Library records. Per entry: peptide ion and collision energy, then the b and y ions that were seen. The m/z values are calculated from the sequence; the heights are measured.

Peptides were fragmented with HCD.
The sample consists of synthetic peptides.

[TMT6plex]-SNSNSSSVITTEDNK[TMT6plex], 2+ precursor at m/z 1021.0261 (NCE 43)
317.202, 0.500 "b1"
376.276, 0.480 "y1"
431.245, 0.390 "b2"
490.319, 1.000 "y2"
518.277, 0.350 "b3"
605.346, 0.240 "y3"
632.320, 0.430 "b4"
719.352, 0.320 "b5"
734.388, 0.200 "y4"
762.391, 0.030 "y12(2+)"
806.384, 0.380 "b6"
835.436, 0.210 "y5"
893.416, 0.730 "b7"
936.484, 0.280 "y6"
992.485, 0.390 "b8"
1049.568, 0.160 "y7"
1105.569, 0.160 "b9"

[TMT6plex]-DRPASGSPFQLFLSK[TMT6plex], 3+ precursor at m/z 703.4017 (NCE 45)
345.197, 0.190 "b1"
376.276, 0.580 "y1"
407.224, 0.080 "b6(2+)"
450.740, 0.220 "b7(2+)"
463.308, 1.000 "y2"
499.267, 0.230 "b8(2+)"
501.298, 0.140 "b2"
572.801, 0.230 "b9(2+)"
576.392, 0.570 "y3"
636.830, 0.340 "b10(2+)"
669.388, 0.020 "b4"
693.372, 0.040 "b11(2+)"
723.460, 0.360 "y4"
813.442, 0.080 "b6"
836.544, 0.130 "y5"
900.474, 0.240 "b7"
1144.595, 0.140 "b9"
1272.653, 0.050 "b10"

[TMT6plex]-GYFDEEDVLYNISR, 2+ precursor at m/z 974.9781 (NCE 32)
175.119, 0.360 "y1"
262.151, 0.120 "y2"
287.192, 0.290 "b1"
375.235, 0.090 "y3"
450.255, 0.360 "b2"
489.278, 0.150 "y4"
597.323, 0.210 "b3"
652.341, 0.150 "y5"
712.350, 0.960 "b4"
765.425, 0.150 "y6"
841.393, 0.200 "b5"
864.494, 0.940 "y7"
970.436, 0.170 "b6"
979.521, 0.200 "y8"
1085.463, 1.000 "b7"
1108.563, 0.190 "y9"
1184.531, 0.420 "b8"
1237.606, 0.650 "y10"
1297.615, 0.350 "b9"
1352.633, 0.170 "y11"
1460.678, 0.130 "b10"
1499.701, 0.200 "y12"
1574.721, 0.090 "b11"
1662.765, 0.070 "y13"
1687.805, 0.030 "b12"
1774.837, 0.070 "b13"

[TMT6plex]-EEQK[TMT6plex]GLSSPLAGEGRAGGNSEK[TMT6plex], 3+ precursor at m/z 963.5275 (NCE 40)
359.213, 0.730 "b1"
376.276, 1.000 "y1"
488.255, 0.640 "b2"
505.318, 0.210 "y2"
515.800, 0.200 "b5(2+)"
552.802, 0.290 "y9(2+)"
572.342, 0.090 "b6(2+)"
592.350, 0.250 "y3"
615.858, 0.290 "b7(2+)"
616.314, 0.440 "b3"
617.323, 0.120 "y10(2+)"
659.374, 0.250 "b8(2+)"
706.393, 0.140 "y4"
763.415, 0.170 "y5"
764.443, 0.120 "b10(2+)"
786.421, 0.260 "y14(2+)"
799.961, 0.130 "b11(2+)"
820.436, 0.450 "y6"
873.453, 0.320 "y16(2+)"
891.473, 0.460 "y7"
958.505, 0.280 "y18(2+)"
973.572, 0.290 "b4"
999.555, 0.110 "b15(2+)"
1030.593, 0.340 "b5"
1104.596, 0.220 "y9"
1143.677, 0.290 "b6"
1230.709, 0.220 "b7"
1257.153, 0.160 "b21(2+)"
1290.660, 0.240 "y11"
1317.741, 0.160 "b8"
1361.697, 0.180 "y12"
1571.834, 0.210 "y14"
1745.898, 0.180 "y16"

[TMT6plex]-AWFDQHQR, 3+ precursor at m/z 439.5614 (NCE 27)
175.119, 0.140 "y1"
220.622, 0.270 "y3(2+)"
284.651, 0.220 "y4(2+)"
301.207, 0.140 "b1"
303.178, 0.410 "y2"
342.165, 0.100 "y5(2+)"
415.699, 0.040 "y6(2+)"
440.236, 1.000 "y3"
487.287, 0.390 "b2"
507.753, 0.050 "b6(2+)"
508.738, 0.030 "y7(2+)"
568.295, 0.150 "y4"
571.783, 0.030 "b7(2+)"
634.355, 0.150 "b3"
683.322, 0.130 "y5"
749.382, 0.510 "b4"
830.390, 0.020 "y6"
877.441, 0.100 "b5"

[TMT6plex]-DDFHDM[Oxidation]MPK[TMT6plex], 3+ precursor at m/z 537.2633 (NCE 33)
237.168, 0.060 "y2(2+)"
345.197, 0.020 "b1"
372.679, 0.140 "b4(2+)"
376.276, 0.180 "y1"
430.193, 0.720 "b5(2+)"
460.224, 0.340 "b2"
473.328, 1.000 "y2"
502.249, 0.050 "y6(2+)"
503.711, 0.690 "b6(2+)"
569.231, 0.080 "b7(2+)"
575.783, 0.130 "y7(2+)"
604.369, 0.150 "y3"
607.292, 0.220 "b3"
633.296, 0.010 "y8(2+)"
744.351, 0.060 "b4"
751.404, 0.050 "y4"
859.378, 0.040 "b5"
866.431, 0.050 "y5"

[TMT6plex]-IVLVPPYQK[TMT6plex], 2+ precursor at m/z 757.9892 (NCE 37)
343.254, 0.260 "b1"
376.276, 0.090 "y1"
382.729, 0.020 "y4(2+)"
431.255, 0.090 "y5(2+)"
442.323, 0.350 "b2"
504.334, 0.080 "y2"
555.407, 0.650 "b3"
654.475, 0.390 "b4"
667.398, 0.080 "y3"
764.450, 0.190 "y4"
861.503, 1.000 "y5"
960.572, 0.080 "y6"
1073.656, 0.030 "y7"
1172.724, 0.040 "y8"

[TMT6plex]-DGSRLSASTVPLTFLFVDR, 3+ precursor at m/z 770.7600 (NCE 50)
175.119, 1.000 "y1"
290.146, 0.090 "y2"
323.180, 0.130 "b4(2+)"
345.197, 0.260 "b1"
379.722, 0.010 "b5(2+)"
389.214, 0.070 "y3"
402.219, 0.110 "b2"
423.238, 0.040 "b6(2+)"
458.756, 0.020 "b7(2+)"
489.251, 0.170 "b3"
502.272, 0.100 "b8(2+)"
536.283, 0.140 "y4"
552.796, 0.300 "b9(2+)"
602.330, 0.220 "b10(2+)"
645.352, 0.070 "b4"
649.367, 0.100 "y5"
650.857, 0.080 "b11(2+)"
707.399, 0.060 "b12(2+)"
733.406, 0.040 "y13(2+)"
758.436, 0.030 "b5"
796.435, 0.090 "y6"
831.457, 0.130 "b14(2+)"
845.468, 0.020 "b6"
897.483, 0.110 "y7"
1003.537, 0.050 "b8"
1010.567, 0.060 "y8"
1104.585, 0.090 "b9"
1107.620, 0.120 "y9"
1203.653, 0.070 "b10"

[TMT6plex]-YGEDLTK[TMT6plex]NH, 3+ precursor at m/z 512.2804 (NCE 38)
156.077, 0.698 "y1"
270.120, 0.186 "y2"
314.192, 0.070 "y3(2+)"
364.716, 0.116 "y4(2+)"
393.234, 0.116 "b1"
421.258, 0.116 "y5(2+)"
450.255, 0.093 "b2"
571.804, 0.047 "y8(2+)"
579.298, 0.186 "b3"
627.378, 0.140 "y3"
633.361, 0.395 "b7(2+)"
690.382, 0.442 "b8(2+)"
694.325, 1.000 "b4"
728.425, 0.070 "y4"
807.409, 0.163 "b5"
908.456, 0.070 "b6"